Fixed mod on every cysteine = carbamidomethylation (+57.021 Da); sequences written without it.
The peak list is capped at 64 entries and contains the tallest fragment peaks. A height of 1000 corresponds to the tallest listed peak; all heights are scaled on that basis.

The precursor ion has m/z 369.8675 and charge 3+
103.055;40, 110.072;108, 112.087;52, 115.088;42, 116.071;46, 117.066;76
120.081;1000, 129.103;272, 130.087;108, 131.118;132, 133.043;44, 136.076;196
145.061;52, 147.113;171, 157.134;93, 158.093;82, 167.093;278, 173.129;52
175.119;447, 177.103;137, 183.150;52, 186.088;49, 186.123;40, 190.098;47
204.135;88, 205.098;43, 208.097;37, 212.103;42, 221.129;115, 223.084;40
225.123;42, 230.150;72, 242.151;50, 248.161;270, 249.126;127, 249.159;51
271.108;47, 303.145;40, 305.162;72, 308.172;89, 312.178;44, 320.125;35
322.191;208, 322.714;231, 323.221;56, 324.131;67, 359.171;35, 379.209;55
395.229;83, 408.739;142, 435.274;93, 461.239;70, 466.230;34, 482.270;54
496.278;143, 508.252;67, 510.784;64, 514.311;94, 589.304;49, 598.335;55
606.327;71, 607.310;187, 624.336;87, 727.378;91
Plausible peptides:
  SGFGDLSLRR, almost certain
Precursor error: -2.3 ppm; Explained intensity: 33%; From protein: TATA-binding protein-associated factor mot1 (crf8-1, U9W3M5)
Ions assigned: 120.081: imm F; 175.119: y1; 322.714: y5++; 408.739: y7++; 514.311: y4-NH3; 158.093: y1-NH3; 117.066: a2; 510.784: y9++; 482.270: y8++; 145.061: b2; 112.087: imm R-NH3; 320.125: internal FGD

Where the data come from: Biological source: Neurospora crassa. Sample conditions: strain: FGSC 2489; genotype: wild type; medium: Vogel's salts, pre-grown on 2% sucrose; treatment: D-galacturonic acid + L-rhamnose; dose: 1 mM each; time: 2 minute. Enzymatic digestion was performed using trypsin. For these measurements the instrument was Q Exactive.